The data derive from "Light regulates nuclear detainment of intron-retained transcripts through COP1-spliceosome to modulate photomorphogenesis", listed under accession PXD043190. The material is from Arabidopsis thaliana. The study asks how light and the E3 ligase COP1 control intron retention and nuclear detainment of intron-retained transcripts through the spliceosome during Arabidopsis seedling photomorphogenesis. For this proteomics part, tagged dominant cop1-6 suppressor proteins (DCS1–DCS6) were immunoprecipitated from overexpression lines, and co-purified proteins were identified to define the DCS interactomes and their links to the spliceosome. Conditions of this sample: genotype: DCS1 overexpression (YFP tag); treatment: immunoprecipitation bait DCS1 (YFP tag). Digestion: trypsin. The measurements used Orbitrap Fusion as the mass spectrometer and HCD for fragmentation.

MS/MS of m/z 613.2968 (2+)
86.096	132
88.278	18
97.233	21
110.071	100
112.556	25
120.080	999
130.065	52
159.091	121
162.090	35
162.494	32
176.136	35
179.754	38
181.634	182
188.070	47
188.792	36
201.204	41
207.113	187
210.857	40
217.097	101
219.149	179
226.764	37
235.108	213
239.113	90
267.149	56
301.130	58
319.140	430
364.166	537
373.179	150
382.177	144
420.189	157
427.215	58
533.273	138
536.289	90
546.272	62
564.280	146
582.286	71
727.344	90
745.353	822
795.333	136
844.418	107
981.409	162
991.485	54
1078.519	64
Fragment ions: y2 at 319.140, y3 at 420.189, y4 at 533.273, y6 at 745.353, y6²⁺ at 373.179, y7 at 844.418, y8 at 991.485, y9 at 1078.519, b2 at 235.108, b3 at 382.177, y2-H2O at 301.130, y6-H2O at 727.344, b2-H2O at 217.097, b3-H2O at 364.166, a2 at 207.113, internal-TH at 239.113, internal-PDLTH at 564.280, imm. L/I at 86.096, imm. H at 110.071, imm. F at 120.080
Leading candidate: FSFVPDLTHY
Assignment confidence: secure
Matched intensity: 75%; Cleavages seen: 7 of 9; Source protein: Clathrin heavy chain 2 (CHC2, Q0WLB5); Measured neutral mass: 1224.579 Da; Specificity: one end was not made by the enzyme; Residues the ladder does not order: P5-D6, H9-Y10